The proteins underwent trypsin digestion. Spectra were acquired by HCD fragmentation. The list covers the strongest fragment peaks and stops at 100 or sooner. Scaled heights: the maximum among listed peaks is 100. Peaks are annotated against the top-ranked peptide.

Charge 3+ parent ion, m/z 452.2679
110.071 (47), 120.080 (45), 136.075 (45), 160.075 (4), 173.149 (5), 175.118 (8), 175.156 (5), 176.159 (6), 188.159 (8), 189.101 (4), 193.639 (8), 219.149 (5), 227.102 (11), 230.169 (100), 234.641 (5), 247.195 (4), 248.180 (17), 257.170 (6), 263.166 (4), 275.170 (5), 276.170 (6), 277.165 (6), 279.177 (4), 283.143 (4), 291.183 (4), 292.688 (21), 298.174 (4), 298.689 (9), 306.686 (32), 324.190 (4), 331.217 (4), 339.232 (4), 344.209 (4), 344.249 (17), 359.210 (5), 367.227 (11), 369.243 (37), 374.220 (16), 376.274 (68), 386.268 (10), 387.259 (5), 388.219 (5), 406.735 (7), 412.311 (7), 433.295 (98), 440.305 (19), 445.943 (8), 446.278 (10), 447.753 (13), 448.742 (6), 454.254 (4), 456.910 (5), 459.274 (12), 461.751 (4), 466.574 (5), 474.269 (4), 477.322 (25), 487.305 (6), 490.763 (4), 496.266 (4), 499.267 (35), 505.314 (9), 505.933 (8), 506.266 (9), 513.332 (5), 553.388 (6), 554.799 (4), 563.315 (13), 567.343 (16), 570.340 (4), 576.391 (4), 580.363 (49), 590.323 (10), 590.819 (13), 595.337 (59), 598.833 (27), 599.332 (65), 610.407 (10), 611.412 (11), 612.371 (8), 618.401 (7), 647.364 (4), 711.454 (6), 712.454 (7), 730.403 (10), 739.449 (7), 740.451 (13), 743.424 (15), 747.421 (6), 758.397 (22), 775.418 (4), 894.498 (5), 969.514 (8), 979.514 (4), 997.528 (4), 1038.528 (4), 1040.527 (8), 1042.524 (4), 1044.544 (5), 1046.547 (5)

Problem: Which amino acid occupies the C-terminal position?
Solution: Lysine, symbol K.

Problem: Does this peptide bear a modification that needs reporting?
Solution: Modified: yes (a TMT 6/10/11-plex tag on the N-terminus and a TMT 6/10/11-plex tag on K7).

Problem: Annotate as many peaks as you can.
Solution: 376.274: y1 +K(tmt), 433.295: y2 +G, 580.363: y3 +F, 743.424: y4 +Y, 969.514: y6 +PE, 386.268: b1 +(tmt)-R, 193.639: b1++, 612.371: b3 +PE, 306.686: b3++, 775.418: b4 +Y, 388.219: b4++, 461.751: b5++ +F, 979.514: b6 +G, 595.337: b3-NH3, 298.174: b3-NH3++, 758.397: b4-NH3, 120.080: immonium F, 136.075: immonium Y, 230.169: intact tag

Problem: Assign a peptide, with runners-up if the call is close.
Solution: (tmt)-RPEYFGK(tmt) - 95%

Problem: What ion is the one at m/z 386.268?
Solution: The ion observed at m/z 386.268 is b1. It represents the first residue (R), charge 1+.

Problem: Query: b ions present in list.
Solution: b1, b3, b4, b5 and b6.

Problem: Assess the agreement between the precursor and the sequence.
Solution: The error is +0.6 ppm, given a calculated m/z of 452.2676.